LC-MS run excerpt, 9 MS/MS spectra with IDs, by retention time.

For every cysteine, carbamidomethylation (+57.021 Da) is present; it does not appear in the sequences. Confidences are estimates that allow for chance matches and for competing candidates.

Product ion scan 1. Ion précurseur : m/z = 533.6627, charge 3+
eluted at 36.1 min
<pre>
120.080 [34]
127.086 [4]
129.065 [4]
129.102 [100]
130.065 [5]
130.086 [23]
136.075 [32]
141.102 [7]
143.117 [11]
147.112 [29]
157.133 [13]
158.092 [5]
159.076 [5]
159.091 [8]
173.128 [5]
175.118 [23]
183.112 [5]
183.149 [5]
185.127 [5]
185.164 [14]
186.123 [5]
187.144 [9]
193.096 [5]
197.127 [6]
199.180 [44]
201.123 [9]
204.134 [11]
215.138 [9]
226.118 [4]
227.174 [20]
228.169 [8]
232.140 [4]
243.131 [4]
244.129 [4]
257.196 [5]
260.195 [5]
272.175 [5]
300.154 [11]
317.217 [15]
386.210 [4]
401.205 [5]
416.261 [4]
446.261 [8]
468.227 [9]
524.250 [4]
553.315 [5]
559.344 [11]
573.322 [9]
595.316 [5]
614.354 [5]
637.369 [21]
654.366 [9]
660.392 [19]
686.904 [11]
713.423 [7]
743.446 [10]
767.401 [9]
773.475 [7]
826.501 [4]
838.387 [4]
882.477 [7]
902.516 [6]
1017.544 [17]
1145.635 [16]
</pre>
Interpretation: ILVKKDELTLEGIK (99%)
Mods: none
Precursor error: +0.5 ppm
Bonds covered: 13 of 13
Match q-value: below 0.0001
Species: Phaeodactylum tricornutum
Peaks accounted for:
m/z 129.102: y1-H2O
m/z 130.086: y1-NH3
m/z 147.112: y1
m/z 199.180: a2
m/z 227.174: b2
m/z 260.195: y2
m/z 300.154: int(LEG)
m/z 317.217: y3
m/z 401.205: int(TLEG)
m/z 446.261: y4
m/z 559.344: y5
m/z 573.322: y10++
m/z 637.369: y11++
m/z 660.392: y6
m/z 686.904: y12++
m/z 743.446: y13++
m/z 773.475: y7
m/z 826.501: b7
m/z 902.516: y8
m/z 1017.544: y9
m/z 1145.635: y10

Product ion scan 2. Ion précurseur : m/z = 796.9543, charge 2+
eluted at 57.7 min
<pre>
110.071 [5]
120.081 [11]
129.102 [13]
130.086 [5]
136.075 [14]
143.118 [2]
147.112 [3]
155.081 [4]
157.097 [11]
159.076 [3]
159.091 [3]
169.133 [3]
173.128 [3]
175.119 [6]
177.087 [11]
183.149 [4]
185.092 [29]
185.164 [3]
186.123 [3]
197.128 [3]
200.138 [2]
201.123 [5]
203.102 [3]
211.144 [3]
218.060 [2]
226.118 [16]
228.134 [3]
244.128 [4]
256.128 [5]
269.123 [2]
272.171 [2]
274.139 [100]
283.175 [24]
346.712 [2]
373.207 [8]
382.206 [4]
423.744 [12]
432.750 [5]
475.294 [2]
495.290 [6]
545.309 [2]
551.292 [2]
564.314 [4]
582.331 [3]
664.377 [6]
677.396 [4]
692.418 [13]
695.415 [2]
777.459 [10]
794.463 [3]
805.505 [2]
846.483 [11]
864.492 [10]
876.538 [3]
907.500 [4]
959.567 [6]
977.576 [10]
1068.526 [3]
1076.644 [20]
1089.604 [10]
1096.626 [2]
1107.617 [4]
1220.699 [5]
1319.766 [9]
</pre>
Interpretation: GSVPGKPGNLLSIVPSA (90%)
Mods: none
Precursor error: +0.4 ppm
Bonds covered: 6 of 16
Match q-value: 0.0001
Species: Phaeodactylum tricornutum
Peaks accounted for:
m/z 159.076: y2-H2O
m/z 177.087: y2
m/z 226.118: b3-H2O
m/z 244.128: b3
m/z 256.128: y3-H2O
m/z 269.123: int(PGN)
m/z 274.139: y3
m/z 283.175: int(PGK)
m/z 373.207: y4
m/z 382.206: int(PGNL)
m/z 495.290: int(PGNLL)
m/z 545.309: b12-H2O++
m/z 551.292: int(PGKPGN)
m/z 907.500: b10
m/z 1089.604: b12-H2O
m/z 1107.617: b12
m/z 1220.699: b13
m/z 1319.766: b14

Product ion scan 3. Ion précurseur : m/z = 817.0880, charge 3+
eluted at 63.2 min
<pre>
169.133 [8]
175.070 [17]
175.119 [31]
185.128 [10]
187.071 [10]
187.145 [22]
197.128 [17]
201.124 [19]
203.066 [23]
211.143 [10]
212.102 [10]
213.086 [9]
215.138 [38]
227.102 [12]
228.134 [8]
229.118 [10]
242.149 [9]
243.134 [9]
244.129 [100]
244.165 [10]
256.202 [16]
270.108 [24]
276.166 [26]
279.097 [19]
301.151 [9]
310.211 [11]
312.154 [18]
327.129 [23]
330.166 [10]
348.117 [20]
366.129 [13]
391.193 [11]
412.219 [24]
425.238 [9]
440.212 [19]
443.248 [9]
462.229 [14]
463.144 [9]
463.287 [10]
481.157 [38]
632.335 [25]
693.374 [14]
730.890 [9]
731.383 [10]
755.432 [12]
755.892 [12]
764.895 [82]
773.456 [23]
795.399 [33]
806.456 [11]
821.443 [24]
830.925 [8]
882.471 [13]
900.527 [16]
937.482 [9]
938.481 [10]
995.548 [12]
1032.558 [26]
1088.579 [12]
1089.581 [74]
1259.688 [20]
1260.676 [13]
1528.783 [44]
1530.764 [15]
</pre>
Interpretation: DSYDITLLPGDGIGPEITESTKK (90%)
Mods: none
Precursor error: +6.1 ppm
Bonds covered: 11 of 22
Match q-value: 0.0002
Species: Phaeodactylum tricornutum
Peaks accounted for:
m/z 175.070: a2
m/z 203.066: b2
m/z 228.134: int(GIG)
m/z 270.108: int(PGD)
m/z 312.154: int(DIT-H2O)
m/z 327.129: int(PGDG)
m/z 330.166: int(DIT)
m/z 348.117: b3-H2O
m/z 366.129: b3
m/z 440.212: int(PGDGI)
m/z 443.248: int(DITL)
m/z 463.144: b4-H2O
m/z 463.287: y4
m/z 481.157: b4
m/z 693.374: y6
m/z 755.892: y15-H2O++
m/z 764.895: y15++
m/z 806.456: y7
m/z 821.443: y16++
m/z 1032.558: y9
m/z 1089.581: y10
m/z 1259.688: y12
m/z 1528.783: y15

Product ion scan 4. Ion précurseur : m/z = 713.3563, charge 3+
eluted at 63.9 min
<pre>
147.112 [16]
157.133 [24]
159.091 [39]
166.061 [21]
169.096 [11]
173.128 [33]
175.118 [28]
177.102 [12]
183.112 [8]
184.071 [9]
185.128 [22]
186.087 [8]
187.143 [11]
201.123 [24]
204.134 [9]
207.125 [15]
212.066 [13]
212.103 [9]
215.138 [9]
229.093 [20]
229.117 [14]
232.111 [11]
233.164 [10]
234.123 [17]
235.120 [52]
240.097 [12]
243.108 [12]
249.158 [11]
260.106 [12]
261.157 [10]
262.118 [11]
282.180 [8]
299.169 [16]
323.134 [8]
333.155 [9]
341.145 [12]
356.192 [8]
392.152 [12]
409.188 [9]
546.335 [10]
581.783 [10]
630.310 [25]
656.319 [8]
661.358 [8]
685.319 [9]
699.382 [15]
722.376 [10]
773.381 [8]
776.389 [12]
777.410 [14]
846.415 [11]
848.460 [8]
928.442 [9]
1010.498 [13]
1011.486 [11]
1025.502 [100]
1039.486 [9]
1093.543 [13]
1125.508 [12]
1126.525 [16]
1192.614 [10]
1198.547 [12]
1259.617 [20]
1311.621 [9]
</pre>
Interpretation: EQTLNQLLTEMDGFKENK (90%)
Mods: none
Precursor error: +5.1 ppm
Bonds covered: 5 of 17
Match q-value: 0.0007
Species: Phaeodactylum tricornutum
Peaks accounted for:
m/z 147.112: y1
m/z 240.097: b2-H2O
m/z 261.157: y2
m/z 341.145: b3-H2O
m/z 656.319: y11++
m/z 722.376: y6
m/z 1198.547: y10
m/z 1311.621: y11

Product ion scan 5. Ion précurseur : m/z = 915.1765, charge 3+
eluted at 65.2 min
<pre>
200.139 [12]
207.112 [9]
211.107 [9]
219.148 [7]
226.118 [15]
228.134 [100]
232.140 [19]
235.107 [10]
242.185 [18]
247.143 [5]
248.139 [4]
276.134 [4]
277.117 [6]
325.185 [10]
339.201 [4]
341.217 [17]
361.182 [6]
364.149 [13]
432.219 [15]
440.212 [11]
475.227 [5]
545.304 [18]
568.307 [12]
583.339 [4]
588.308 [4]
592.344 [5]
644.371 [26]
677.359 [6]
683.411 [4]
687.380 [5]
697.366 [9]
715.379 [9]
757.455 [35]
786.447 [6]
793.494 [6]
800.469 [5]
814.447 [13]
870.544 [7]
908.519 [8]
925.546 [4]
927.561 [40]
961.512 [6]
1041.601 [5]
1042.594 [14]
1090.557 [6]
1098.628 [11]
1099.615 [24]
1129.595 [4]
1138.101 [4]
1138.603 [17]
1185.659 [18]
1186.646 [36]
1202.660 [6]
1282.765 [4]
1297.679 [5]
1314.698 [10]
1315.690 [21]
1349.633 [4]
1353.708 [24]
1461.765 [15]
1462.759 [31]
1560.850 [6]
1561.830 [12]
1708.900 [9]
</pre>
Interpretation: INIKPQVDKFVFESGNGIIVLAEGR (99%)
Mods: none
Precursor error: +0.3 ppm
Bonds covered: 19 of 24
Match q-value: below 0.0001
Species: Phaeodactylum tricornutum
Peaks accounted for:
m/z 200.139: a2
m/z 211.107: b2-NH3
m/z 219.148: int(FV-CO)
m/z 226.118: int(PQ)
m/z 228.134: b2
m/z 232.140: y2
m/z 242.185: int(IK)
m/z 247.143: int(FV)
m/z 277.117: int(FE)
m/z 325.185: int(PQV)
m/z 339.201: b6-NH3++
m/z 341.217: b3
m/z 361.182: y3
m/z 364.149: int(FES)
m/z 432.219: y4
m/z 440.212: int(PQVD)
m/z 545.304: y5
m/z 568.307: int(PQVDK)
m/z 583.339: b10-H2O++
m/z 592.344: b10++
m/z 644.371: y6
m/z 715.379: int(PQVDKF)
m/z 757.455: y7
m/z 793.494: b7
m/z 814.447: b14-H2O++
m/z 870.544: y8
m/z 908.519: b8
m/z 927.561: y9
m/z 1041.601: y10
m/z 1098.628: y11
m/z 1129.595: y21-NH3++
m/z 1138.101: y21++
m/z 1185.659: y12
m/z 1297.679: y13-NH3
m/z 1314.698: y13
m/z 1461.765: y14
m/z 1560.850: y15

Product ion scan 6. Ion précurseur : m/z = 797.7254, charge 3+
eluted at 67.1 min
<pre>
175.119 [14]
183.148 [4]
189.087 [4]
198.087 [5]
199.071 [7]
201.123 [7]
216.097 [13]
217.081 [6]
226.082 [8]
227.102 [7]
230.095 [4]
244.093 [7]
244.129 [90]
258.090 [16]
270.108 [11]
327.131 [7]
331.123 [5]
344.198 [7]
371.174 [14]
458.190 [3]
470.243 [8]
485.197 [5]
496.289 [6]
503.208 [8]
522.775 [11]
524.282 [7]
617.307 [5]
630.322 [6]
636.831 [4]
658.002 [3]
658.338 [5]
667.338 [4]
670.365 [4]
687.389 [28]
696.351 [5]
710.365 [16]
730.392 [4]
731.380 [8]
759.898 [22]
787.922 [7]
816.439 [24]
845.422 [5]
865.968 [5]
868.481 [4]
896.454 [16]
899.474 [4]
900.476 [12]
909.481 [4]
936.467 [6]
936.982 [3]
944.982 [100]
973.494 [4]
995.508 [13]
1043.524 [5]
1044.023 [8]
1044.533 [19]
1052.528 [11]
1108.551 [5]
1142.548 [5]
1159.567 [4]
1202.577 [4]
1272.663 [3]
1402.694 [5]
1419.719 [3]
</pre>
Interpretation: ASENTPCIVFIDEIDAVGRER (99%)
Mods: only the fixed ones
Precursor error: +0.3 ppm
Bonds covered: 12 of 20
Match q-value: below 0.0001
Species: Phaeodactylum tricornutum
Peaks accounted for:
m/z 175.119: y1
m/z 189.087: int(SE-CO)
m/z 198.087: int(NT-H2O)
m/z 199.071: int(SE-H2O)
m/z 216.097: int(NT)
m/z 217.081: int(SE)
m/z 226.082: int(EN-H2O)
m/z 230.095: int(PC-CO)
m/z 244.093: int(EN)
m/z 258.090: int(PC)
m/z 270.108: b3-H2O
m/z 331.123: int(SEN)
m/z 344.198: y6++
m/z 371.174: int(PCI)
m/z 470.243: int(PCIV)
m/z 485.197: b5-H2O
m/z 503.208: b5
m/z 522.775: y9++
m/z 617.307: int(PCIVF)
m/z 636.831: y11++
m/z 670.365: y6-NH3
m/z 687.389: y6
m/z 710.365: y12++
m/z 730.392: int(PCIVFI)
m/z 759.898: y13++
m/z 816.439: y14++
m/z 896.454: y15++
m/z 936.467: y16-NH3++
m/z 944.982: y16++
m/z 995.508: y17++
m/z 1043.524: y18-H2O++
m/z 1044.023: y18-NH3++
m/z 1044.533: y9
m/z 1052.528: y18++
m/z 1142.548: y10-NH3
m/z 1159.567: y10
m/z 1272.663: y11
m/z 1402.694: y12-NH3
m/z 1419.719: y12

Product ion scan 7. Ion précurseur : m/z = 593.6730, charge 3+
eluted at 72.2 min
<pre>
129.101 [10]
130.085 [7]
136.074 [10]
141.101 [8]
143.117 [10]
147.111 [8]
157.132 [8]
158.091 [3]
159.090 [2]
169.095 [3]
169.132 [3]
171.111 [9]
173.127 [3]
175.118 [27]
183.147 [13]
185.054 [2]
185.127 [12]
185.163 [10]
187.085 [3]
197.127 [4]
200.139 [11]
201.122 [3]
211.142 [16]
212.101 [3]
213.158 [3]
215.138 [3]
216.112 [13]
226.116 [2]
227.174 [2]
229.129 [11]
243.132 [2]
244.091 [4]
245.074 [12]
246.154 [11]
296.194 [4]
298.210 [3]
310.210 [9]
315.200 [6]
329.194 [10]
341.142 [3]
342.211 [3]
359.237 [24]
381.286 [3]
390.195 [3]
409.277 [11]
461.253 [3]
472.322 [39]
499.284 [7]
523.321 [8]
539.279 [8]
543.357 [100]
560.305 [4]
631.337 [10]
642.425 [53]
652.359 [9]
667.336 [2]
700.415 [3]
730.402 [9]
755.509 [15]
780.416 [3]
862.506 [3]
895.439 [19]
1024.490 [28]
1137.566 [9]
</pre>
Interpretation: LPVVNEQDELVALIAR (99%)
Mods: none
Precursor error: +1.9 ppm
Bonds covered: 14 of 15
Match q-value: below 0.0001
Species: Phaeodactylum tricornutum
Peaks accounted for:
m/z 143.117: int(VA-CO)
m/z 157.132: int(AL-CO)
m/z 158.091: y1-NH3
m/z 169.132: int(PV-CO)
m/z 171.111: int(VA)
m/z 175.118: y1
m/z 183.147: a2
m/z 185.127: int(AL)
m/z 185.163: int(LV-CO)
m/z 197.127: int(PV)
m/z 211.142: b2
m/z 213.158: int(LV)
m/z 215.138: int(EL-CO)
m/z 227.174: int(LI)
m/z 229.129: y2-NH3
m/z 243.132: int(EL)
m/z 244.091: int(NE)
m/z 245.074: int(DE)
m/z 246.154: y2
m/z 296.194: int(PVV)
m/z 298.210: int(ALI)
m/z 310.210: b3
m/z 342.211: y3-NH3
m/z 359.237: y3
m/z 381.286: a4
m/z 409.277: b4
m/z 472.322: y4
m/z 523.321: b5
m/z 539.279: int(PVVNE)
m/z 543.357: y5
m/z 642.425: y6
m/z 652.359: b6
m/z 667.336: int(PVVNEQ)
m/z 755.509: y7
m/z 780.416: b7
m/z 895.439: b8
m/z 1024.490: b9
m/z 1137.566: b10

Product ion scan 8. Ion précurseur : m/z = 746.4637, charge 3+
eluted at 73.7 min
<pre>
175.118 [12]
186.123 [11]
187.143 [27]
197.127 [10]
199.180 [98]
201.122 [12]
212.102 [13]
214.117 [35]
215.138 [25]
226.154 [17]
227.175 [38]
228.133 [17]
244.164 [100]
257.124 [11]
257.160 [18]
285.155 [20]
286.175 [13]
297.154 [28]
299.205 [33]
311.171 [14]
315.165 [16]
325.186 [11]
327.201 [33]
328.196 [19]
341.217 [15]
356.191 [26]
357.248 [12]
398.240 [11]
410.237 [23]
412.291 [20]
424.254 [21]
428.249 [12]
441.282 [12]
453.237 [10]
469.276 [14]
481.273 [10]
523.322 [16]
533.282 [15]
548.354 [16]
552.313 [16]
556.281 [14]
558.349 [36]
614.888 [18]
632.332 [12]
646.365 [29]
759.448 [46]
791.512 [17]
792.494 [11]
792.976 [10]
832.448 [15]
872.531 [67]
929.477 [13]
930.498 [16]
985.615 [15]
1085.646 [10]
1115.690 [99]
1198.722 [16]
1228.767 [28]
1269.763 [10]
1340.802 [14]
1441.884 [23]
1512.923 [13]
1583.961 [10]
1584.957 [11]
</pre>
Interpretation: LLGGVTIAAGGVLPNIHAILLPK (90%)
Mods: none
Precursor error: +1.0 ppm
Bonds covered: 10 of 22
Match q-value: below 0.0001
Species: Phaeodactylum tricornutum
Peaks accounted for:
m/z 199.180: a2
m/z 214.117: int(GGV)
m/z 226.154: y2-H2O
m/z 227.175: b2
m/z 228.133: int(LGG)
m/z 244.164: y2
m/z 257.124: int(AAGG)
m/z 285.155: int(AGGV)
m/z 286.175: int(TIA)
m/z 315.165: int(GGVT)
m/z 325.186: int(LPN)
m/z 327.201: int(LGGV)
m/z 341.217: b4
m/z 357.248: y3
m/z 424.254: int(VLPN)
m/z 523.322: b6-H2O
m/z 533.282: int(PNIHA)
m/z 558.349: y10++
m/z 614.888: y11++
m/z 646.365: int(PNIHAI)
m/z 791.512: y7
m/z 1115.690: y10
m/z 1228.767: y11
m/z 1441.884: y14
m/z 1512.923: y15
m/z 1583.961: y16
m/z 1584.957: y16 isotope

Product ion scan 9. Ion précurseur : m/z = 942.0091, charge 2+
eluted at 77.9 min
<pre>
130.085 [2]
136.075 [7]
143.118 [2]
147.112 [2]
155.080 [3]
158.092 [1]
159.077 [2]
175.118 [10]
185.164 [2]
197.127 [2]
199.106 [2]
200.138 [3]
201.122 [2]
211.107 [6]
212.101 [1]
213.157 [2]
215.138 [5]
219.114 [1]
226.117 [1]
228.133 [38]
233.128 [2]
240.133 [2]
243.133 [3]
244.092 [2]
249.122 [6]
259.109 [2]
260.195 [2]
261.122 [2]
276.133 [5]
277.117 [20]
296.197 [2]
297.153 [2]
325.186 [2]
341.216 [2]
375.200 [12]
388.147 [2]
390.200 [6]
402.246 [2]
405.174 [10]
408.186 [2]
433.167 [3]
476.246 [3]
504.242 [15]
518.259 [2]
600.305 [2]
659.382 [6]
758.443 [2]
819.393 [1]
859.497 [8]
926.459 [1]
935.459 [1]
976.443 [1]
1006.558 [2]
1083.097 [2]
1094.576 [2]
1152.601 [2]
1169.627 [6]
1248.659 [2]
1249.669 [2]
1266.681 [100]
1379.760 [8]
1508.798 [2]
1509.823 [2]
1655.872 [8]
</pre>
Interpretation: VQFEIPYFTVSGIQVR (99%)
Mods: none
Precursor error: +2.5 ppm
Bonds covered: 11 of 15
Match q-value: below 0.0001
Species: Phaeodactylum tricornutum
Peaks accounted for:
m/z 136.075: immonium Y
m/z 158.092: y1-NH3
m/z 175.118: y1
m/z 200.138: a2
m/z 201.122: int(TV)
m/z 211.107: b2-NH3
m/z 215.138: int(EI-CO)
m/z 228.133: b2
m/z 233.128: int(PY-CO)
m/z 243.133: int(EI)
m/z 249.122: int(FT)
m/z 259.109: int(FE-H2O)
m/z 261.122: int(PY)
m/z 276.133: int(QF)
m/z 277.117: int(FE)
m/z 341.216: int(IQV)
m/z 375.200: b3
m/z 390.200: int(FEI)
m/z 402.246: y3
m/z 405.174: int(QFE)
m/z 408.186: int(PYF)
m/z 476.246: a4
m/z 504.242: b4
m/z 518.259: int(QFEI)
m/z 600.305: b5-NH3
m/z 659.382: y6
m/z 758.443: y7
m/z 859.497: y8
m/z 1006.558: y9
m/z 1152.601: y10-NH3
m/z 1169.627: y10
m/z 1248.659: y11-H2O
m/z 1249.669: y11-NH3
m/z 1266.681: y11
m/z 1379.760: y12
m/z 1508.798: y13
m/z 1655.872: y14

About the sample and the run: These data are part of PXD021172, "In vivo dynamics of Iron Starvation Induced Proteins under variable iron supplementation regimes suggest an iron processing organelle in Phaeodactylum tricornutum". Source species: Phaeodactylum tricornutum. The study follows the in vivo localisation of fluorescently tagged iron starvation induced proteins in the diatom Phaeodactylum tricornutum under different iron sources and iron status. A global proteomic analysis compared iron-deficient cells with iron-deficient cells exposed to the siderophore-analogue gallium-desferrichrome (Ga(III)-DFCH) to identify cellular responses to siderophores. Sample conditions: material: cells. Enzyme: trypsin. Tandem mass spectra were obtained on Q Exactive Plus.